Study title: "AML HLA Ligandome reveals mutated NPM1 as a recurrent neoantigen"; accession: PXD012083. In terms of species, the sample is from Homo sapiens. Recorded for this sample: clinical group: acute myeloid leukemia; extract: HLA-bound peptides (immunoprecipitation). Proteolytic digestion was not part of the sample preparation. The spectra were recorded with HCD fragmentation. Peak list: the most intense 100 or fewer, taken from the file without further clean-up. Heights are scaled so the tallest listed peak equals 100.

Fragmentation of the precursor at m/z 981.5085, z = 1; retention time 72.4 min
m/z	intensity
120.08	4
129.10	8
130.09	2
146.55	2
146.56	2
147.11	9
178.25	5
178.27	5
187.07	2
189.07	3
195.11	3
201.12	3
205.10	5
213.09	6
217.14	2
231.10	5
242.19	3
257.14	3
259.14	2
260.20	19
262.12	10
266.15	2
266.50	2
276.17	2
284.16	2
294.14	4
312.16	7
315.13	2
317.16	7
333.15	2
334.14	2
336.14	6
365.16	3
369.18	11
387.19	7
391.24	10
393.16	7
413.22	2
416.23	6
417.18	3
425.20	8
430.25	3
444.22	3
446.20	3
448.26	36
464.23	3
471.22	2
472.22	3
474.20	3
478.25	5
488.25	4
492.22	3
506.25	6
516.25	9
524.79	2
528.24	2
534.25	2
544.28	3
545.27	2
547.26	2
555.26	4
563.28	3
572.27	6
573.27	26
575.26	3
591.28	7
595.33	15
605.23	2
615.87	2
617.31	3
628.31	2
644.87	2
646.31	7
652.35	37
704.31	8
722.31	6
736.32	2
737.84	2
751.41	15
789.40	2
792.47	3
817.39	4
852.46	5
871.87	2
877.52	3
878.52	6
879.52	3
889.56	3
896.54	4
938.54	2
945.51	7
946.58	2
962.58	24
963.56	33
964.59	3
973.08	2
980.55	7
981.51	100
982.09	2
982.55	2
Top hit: ETVGFGMLK, probability 0.99
Elemental formula: C44H72N10O13S
Calculated mass: 980.5001 Da
Explained intensity: 58%
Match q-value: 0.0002
Taxon: Homo sapiens
Assigned peaks:
120.08  imm F
129.10  y(1)-H2O
147.11  y(1)
189.07  internal GM
201.12  internal TV
205.10  internal GF
231.10  b(2)
242.19  y(2)-H2O
260.20  y(2)
262.12  internal GFG
336.14  internal FGM
369.18  b(4)-H2O
387.19  b(4)
391.24  y(3)
393.16  internal GFGM
430.25  y(4)-H2O
448.26  y(4)
516.25  b(5)-H2O
534.25  b(5)
563.28  a(6)
573.27  b(6)-H2O
591.28  b(6)
595.33  y(5)
652.35  y(6)
704.31  b(7)-H2O
722.31  b(7)
751.41  y(7)
817.39  b(8)-H2O
852.46  y(8)
981.51  parent